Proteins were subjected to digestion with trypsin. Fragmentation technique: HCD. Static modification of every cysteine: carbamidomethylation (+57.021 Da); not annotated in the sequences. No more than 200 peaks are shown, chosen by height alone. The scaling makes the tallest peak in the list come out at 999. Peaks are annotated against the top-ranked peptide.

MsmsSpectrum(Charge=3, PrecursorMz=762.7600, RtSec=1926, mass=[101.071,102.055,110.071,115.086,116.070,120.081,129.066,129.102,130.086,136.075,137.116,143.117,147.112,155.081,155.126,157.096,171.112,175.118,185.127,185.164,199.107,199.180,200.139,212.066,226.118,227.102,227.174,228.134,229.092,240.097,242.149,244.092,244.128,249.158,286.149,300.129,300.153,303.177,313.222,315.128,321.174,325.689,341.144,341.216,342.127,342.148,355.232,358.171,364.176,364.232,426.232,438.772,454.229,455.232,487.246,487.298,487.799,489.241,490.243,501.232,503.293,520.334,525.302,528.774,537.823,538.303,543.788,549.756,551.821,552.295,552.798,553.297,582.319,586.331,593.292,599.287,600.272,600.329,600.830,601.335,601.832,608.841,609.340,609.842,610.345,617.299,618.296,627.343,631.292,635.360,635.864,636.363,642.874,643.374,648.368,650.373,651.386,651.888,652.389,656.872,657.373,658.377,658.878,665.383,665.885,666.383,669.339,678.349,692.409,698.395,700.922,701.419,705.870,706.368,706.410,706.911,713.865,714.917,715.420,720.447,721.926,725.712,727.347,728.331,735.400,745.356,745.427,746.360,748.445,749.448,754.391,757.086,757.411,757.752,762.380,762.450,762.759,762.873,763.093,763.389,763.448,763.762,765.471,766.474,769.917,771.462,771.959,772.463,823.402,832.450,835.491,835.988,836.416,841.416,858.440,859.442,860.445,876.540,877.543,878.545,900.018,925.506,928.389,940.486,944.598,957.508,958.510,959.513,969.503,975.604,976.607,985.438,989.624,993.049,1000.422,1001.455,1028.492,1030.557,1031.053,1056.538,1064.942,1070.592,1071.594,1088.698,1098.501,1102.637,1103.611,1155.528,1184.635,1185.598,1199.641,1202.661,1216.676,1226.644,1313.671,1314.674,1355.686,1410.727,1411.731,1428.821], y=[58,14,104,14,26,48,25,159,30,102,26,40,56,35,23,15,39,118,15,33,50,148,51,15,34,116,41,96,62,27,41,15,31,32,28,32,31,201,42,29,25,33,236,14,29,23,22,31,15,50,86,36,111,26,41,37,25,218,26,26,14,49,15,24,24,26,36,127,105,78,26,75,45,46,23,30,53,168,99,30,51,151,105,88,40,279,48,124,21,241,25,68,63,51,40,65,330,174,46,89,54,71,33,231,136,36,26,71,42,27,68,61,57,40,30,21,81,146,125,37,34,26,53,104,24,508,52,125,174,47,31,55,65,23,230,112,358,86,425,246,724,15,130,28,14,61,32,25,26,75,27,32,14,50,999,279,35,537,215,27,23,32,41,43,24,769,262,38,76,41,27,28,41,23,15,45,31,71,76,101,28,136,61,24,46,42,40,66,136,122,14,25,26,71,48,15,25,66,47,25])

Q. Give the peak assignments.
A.
175.118: y1 +R
303.177: y2 +Q
489.241: y4 +GE
617.299: y5 +Q
745.356: y6 +Q
858.440: y7 +L
957.508: y8 +V
1070.592: y9 +I
1184.635: y10 +N
1313.671: y11 +E
1410.727: y12 +P
705.870: y12^2
769.917: y13^2 +K
1030.557: y17^2
227.174: b2 +II
364.232: b3 +H
520.334: b4 +R
635.360: b5 +D
748.445: b6 +L
876.540: b7 +K
438.772: b7^2
487.298: b8^2 +P
1102.637: b9 +E
551.821: b9^2
1216.676: b10 +N
608.841: b10^2
665.383: b11^2 +I
1428.821: b12 +V
714.917: b12^2
771.462: b13^2 +L
835.491: b14^2 +Q
286.149: y2-17
599.287: y5-18
600.272: y5-17
727.347: y6-18
728.331: y6-17
364.176: y6-18^2
841.416: y7-17
940.486: y8-17
1199.641: b10-17
600.329: b10-17^2
656.872: b11-17^2
706.410: b12-17^2
199.180: a2
720.447: a6
757.086: precursor-17^3
762.759: precursor^3
199.107: int PE-28
200.139: int NI-28
227.102: int PE
228.134: int NI
242.149: int LQ
244.092: int EN
315.128: int QGE
341.144: int PEN
341.216: int VLQ
454.229: int PENI
553.297: int PENIV
666.383: int PENIVL
101.071: imm Q
102.055: imm E
110.071: imm H
342.148: int PEN M+1
455.232: int PENI M+1
487.799: b8^2 M+1
490.243: y4 M+1
600.830: b10-17^2 M+1
601.335: b10-17^2 M+2
609.340: b10^2 M+1
609.842: b10^2 M+2
610.345: b10^2 M+3
618.296: y5 M+1
636.363: b5 M+1
657.373: b11-17^2 M+1
665.885: b11^2 M+1
706.368: y12^2 M+1
706.911: b12-17^2 M+1
715.420: b12^2 M+1
746.360: y6 M+1
749.448: b6 M+1
763.093: precursor^3 M+1
771.959: b13^2 M+1
772.463: b13^2 M+2
835.988: b14^2 M+1
859.442: y7 M+1
860.445: y7 M+2
877.543: b7 M+1
878.545: b7 M+2
958.510: y8 M+1
959.513: y8 M+2
1031.053: y17^2 M+1
1071.594: y9 M+1
1314.674: y11 M+1
1411.731: y12 M+1

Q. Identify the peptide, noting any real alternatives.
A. IIHRDLKPENIVLQQGEQR [secure, 99%]

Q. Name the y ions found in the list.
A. y1, y2, y4, y5, y6, y7, y8, y9, y10, y11, y12, y13 and y17.

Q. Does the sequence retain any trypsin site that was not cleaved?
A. Yes; the enzyme missed 1, after R4.

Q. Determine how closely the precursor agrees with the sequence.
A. Calculated m/z: 762.7607; error: -1.0 ppm.